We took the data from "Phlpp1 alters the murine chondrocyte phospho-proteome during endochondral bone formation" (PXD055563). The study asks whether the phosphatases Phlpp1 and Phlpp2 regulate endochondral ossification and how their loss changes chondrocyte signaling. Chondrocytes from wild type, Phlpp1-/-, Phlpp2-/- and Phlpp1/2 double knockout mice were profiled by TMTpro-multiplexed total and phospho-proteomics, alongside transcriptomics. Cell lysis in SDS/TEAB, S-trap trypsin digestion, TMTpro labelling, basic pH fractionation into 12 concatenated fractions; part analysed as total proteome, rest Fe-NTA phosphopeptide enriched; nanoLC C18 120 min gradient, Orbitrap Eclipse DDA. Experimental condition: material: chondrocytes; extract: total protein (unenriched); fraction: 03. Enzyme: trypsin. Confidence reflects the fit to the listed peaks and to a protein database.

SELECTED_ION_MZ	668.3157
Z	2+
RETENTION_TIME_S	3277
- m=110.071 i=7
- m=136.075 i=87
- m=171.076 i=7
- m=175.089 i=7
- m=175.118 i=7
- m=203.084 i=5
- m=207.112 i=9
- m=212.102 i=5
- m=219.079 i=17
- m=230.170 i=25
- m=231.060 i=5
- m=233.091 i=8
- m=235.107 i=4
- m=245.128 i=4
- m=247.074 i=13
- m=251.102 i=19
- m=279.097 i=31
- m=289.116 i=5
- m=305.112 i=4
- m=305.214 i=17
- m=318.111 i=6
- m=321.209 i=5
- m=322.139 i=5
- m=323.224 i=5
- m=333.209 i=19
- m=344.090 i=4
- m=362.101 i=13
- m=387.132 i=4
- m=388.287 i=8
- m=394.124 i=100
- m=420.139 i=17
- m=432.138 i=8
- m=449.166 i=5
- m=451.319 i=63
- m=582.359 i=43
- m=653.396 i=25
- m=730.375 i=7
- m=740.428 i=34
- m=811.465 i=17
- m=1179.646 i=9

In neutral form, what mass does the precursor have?
By the relation M = (m/z − 1.00728) × 2, M is 1334.617 Da.

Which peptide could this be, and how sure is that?
1) YDDMASAMK(tmtpro), probability 99%

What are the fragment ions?
* 136.075 = Imm-Y
* 175.089 = int. MA-CO
* 203.084 = int. MA
* 219.079 = int. DM-CO
* 231.060 = int. DD
* 247.074 = int. DM
* 251.102 = a2
* 279.097 = b2
* 305.214 = tag ion
* 318.111 = int. DMA
* 362.101 = int. DDM
* 394.124 = b3
* 451.319 = y1
* 582.359 = y2
* 653.396 = y3
* 740.428 = y4
* 811.465 = y5